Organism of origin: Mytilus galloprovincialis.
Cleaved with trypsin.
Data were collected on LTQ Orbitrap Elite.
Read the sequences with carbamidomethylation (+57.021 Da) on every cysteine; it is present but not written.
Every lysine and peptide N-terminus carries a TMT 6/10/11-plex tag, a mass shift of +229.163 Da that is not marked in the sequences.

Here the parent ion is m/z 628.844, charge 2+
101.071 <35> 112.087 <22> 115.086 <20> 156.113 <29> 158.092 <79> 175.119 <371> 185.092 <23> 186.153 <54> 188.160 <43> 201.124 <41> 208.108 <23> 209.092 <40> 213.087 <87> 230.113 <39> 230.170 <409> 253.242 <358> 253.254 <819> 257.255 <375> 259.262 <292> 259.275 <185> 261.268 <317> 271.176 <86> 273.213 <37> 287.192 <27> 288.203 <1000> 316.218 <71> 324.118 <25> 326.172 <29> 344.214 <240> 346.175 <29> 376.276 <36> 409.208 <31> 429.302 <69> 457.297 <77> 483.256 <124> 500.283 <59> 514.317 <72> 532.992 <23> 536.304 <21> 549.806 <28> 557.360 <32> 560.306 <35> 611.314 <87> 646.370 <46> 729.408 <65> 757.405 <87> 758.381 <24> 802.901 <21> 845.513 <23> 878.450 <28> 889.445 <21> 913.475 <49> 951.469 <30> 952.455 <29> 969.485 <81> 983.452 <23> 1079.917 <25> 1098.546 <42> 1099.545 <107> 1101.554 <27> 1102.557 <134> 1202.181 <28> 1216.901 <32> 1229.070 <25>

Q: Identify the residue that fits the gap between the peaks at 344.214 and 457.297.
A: The gap equals 113.083 and corresponds to leucine or isoleucine (L/I), which has a residue mass of 113.084.

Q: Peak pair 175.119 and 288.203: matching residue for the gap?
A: The interval measures 113.084 and matches leucine or isoleucine (L/I), residue mass 113.084.

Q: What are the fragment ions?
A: 175.12 y1, 288.20 y2, 500.28 y4, 913.48 y8, 344.21 b1, 457.30 b2, 514.32 b3, 757.41 b5, 969.49 b7, 158.09 y1-NH3, 271.18 y2-NH3, 483.26 y4-NH3, 611.31 y5-NH3, 951.47 b7-H2O, 952.46 b7-NH3, 316.22 a1, 429.30 a2, 729.41 a5, 326.17 internal-PDI, 101.07 immonium Q, 112.09 immonium R-NH3, 230.17 cleaved tag

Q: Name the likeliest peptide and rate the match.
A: NIGDQPDIR (very strong)

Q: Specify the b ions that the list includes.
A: b1, b2, b3, b5 and b7.

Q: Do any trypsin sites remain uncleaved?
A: None.

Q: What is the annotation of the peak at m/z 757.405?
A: Assignment for m/z 757.405: b5, i.e. the first 5 residues (NIGDQ), charge 1+.